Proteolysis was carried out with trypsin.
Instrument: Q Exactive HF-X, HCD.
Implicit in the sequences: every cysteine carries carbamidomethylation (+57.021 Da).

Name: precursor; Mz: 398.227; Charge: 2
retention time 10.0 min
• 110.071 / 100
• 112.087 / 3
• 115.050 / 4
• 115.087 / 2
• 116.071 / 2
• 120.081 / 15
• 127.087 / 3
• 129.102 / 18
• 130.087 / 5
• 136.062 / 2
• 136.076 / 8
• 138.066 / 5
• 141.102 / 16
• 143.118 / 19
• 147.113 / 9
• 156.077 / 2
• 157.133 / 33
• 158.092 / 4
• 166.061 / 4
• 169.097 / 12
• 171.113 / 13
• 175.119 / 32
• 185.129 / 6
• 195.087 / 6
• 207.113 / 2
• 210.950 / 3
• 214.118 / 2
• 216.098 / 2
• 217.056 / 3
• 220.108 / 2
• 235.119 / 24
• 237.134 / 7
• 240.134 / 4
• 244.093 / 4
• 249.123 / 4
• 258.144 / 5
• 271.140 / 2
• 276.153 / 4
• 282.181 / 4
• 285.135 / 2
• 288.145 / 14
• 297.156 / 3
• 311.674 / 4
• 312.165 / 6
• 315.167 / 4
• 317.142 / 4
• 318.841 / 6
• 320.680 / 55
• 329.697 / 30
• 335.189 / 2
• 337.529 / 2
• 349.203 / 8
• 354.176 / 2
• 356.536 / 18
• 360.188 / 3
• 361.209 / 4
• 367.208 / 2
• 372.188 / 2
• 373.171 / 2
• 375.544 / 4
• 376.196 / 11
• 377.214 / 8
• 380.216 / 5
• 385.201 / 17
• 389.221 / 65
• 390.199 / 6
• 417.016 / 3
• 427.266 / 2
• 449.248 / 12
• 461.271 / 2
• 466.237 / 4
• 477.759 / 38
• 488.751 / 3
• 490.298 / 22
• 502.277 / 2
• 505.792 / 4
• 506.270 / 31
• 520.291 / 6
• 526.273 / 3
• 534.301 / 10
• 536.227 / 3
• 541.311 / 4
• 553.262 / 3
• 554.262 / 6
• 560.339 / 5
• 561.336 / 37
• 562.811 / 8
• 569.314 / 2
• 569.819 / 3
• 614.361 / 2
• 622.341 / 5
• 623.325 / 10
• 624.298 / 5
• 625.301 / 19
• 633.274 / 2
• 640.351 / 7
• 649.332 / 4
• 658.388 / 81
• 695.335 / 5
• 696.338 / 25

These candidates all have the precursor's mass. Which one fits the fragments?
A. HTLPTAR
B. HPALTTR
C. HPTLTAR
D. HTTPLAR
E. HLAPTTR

B fits best.

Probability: 99%
What each peak is: 110.071 (Imm-H), 658.388 (y6), 389.221 (p-H2O^2+), 561.336 (y5), 157.133 (internal AL-CO), 175.119 (y1), 329.697 (y6^2+), 235.119 (b2), 490.298 (y4), 141.102 (internal PA-CO), 288.145 (b3-H2O), 169.097 (internal PA), 377.214 (y3), 520.291 (b5), 185.129 (internal AL), 158.092 (y1-NH3), 282.181 (internal PAL), 112.087 (Imm-R-NH3), 360.188 (y3-NH3), 502.277 (b5-H2O)
Probably co-isolated: VAAYNEK, charge 2, m/z 397.71; its peaks: 147.113 (y1), 171.113 (b2), 276.153 (y2), 390.199 (y3), 553.262 (y4), 624.298 (y5), 695.335 (y6)